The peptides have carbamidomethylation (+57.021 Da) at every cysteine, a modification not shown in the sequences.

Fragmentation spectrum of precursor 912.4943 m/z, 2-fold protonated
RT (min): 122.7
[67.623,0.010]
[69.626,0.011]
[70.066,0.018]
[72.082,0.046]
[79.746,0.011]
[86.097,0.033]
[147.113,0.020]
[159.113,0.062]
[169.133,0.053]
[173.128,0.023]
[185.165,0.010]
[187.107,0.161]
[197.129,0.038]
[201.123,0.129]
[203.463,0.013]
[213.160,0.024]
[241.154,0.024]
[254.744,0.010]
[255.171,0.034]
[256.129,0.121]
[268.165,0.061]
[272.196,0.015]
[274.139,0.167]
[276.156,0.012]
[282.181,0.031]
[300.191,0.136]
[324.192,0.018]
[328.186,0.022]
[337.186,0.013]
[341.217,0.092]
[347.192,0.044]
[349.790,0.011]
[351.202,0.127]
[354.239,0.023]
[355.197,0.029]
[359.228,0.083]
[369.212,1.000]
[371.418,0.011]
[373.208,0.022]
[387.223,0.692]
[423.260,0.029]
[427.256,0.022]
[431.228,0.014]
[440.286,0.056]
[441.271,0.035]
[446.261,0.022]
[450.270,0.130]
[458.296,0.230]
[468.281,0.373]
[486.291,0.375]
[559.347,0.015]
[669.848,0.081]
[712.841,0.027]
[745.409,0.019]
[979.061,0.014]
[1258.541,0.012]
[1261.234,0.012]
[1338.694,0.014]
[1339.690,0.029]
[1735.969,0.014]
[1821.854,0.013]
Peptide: SVSLVPVAYYADIVAEK (prob. 99%)
PTMs: none
Share of listed intensity explained: 83%
Bond coverage: 10 of 16
From protein: Argonaute (CNAG_04609, J9VW13)
Location: 860-876
Observed mass: 1822.974 Da
Order not fixed by the main ion series: S1-V2, P6-Y10, A11-D12
Assignments:
70.07: P immonium
72.08: V immonium
86.10: L/I immonium
147.11: y1
159.11: a2
169.13: VP-CO internal
173.13: SL-CO internal
185.17: LV-CO internal
187.11: b2
197.13: VP internal
201.12: SL internal
213.16: LV internal
256.13: b3-H2O
268.17: PVA internal
274.14: b3
276.16: y2
282.18: VSL-H2O internal
300.19: VSL internal
328.19: DIV internal
347.19: y3
359.23: a4
369.21: b4-H2O
387.22: b4
431.23: PVAY internal
446.26: y4
458.30: a5
468.28: b5-H2O
486.29: b5
559.35: y5
669.85: y12++
745.41: y7
1338.69: y12

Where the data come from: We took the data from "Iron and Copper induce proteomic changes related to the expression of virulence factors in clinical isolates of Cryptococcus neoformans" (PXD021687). Sample species: Cryptococcus neoformans VNI. The study asks how combined iron and copper exposure changes the cytoplasmic proteome of two clinical isolates of Cryptococcus neoformans var. grubii VNI with high and low pathogenicity. Each isolate was grown in minimal medium with or without 50 µM iron plus 500 µM copper, in four biological replicates, and the conditions were compared by label-free quantitative proteomics. Sample details: strain: clinical isolate 2807 (VNI); material: cytoplasmic protein extract of yeast cells; medium: minimal medium. Proteins were cut into peptides with trypsin. Measured on Q Exactive HF.